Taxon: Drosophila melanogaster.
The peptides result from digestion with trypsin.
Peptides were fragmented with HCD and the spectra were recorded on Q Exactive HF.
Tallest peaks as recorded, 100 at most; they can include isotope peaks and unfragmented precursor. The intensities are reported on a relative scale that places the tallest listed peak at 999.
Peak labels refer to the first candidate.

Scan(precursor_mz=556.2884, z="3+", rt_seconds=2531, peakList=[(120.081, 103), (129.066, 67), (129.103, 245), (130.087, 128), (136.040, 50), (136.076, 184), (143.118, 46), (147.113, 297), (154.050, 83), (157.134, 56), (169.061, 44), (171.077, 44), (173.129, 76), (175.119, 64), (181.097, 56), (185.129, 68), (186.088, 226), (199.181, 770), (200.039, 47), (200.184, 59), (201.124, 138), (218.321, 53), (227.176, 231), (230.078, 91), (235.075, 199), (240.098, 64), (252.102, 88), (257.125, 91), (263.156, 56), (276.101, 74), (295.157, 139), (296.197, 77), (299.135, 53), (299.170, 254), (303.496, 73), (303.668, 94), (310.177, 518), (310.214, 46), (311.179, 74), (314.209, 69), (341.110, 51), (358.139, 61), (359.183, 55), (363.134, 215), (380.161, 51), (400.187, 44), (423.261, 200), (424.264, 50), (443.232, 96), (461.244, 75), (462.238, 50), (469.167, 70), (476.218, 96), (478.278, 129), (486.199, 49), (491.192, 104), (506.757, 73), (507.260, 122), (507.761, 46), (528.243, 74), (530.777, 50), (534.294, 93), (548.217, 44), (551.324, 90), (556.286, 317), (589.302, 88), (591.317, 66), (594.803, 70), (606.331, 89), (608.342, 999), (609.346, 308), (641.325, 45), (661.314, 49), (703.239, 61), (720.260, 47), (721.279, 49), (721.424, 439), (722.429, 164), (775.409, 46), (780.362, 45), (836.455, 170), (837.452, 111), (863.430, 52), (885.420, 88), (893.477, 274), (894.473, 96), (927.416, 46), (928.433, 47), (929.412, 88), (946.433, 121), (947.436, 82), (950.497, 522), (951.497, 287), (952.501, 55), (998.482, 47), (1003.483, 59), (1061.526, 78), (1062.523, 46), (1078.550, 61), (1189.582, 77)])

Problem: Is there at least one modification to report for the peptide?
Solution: Yes. Present: oxidation on M4.

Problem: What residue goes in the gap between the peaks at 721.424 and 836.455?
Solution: Between the peaks lies a gap of 115.031, matching aspartate (D), for which the residue mass is 115.027.

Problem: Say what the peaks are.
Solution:
147.113,y1
310.177,y2
423.261,y3
551.324,y4
608.342,y5
721.424,y6
836.455,y7
893.477,y8
950.497,y9
1078.550,y10
227.176,b2
314.209,b3
461.244,b4
589.302,b5
946.433,b9
129.103,y1-H2O
130.087,y1-NH3
534.294,y4-NH3
591.317,y5-NH3
1061.526,y10-NH3
530.777,y10-H2O++
1189.582,y11-NH3
594.803,y11-H2O++
296.197,b3-H2O
443.232,b4-H2O
929.412,b9-NH3
199.181,a2
556.286,precursor+++
173.129,internal IS-CO
186.088,internal QG
201.124,internal IS
230.078,internal GGD
235.075,internal SM[+15.9949]
257.125,internal QQ
276.101,internal M[+15.9949]Q
299.170,internal LGQ
358.139,internal QGGD
363.134,internal SM[+15.9949]Q
462.238,internal GQIY
476.218,internal ISM[+15.9949]Q
491.192,internal SM[+15.9949]QQ
136.076,imm(Y)
200.184,a2 13C
311.179,y2 13C
424.264,y3 13C
609.346,y5 13C
722.429,y6 13C
837.452,y7 13C
894.473,y8 13C
947.436,b9 13C
951.497,y9 13C
952.501,y9 13C2
1062.523,y10-NH3 13C

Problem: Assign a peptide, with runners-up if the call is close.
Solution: IISM[+15.9949]QQGGDLGQIYK
Match probability: 0.99

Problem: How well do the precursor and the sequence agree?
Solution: m/z calculated: 556.2871. Resulting error: +2.3 ppm.

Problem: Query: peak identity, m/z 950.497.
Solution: The peak at m/z 950.497 comes from y9, that is, the last 9 residues (GGDLGQIYK), charge 1+.

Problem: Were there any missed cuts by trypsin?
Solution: No missed cleavages.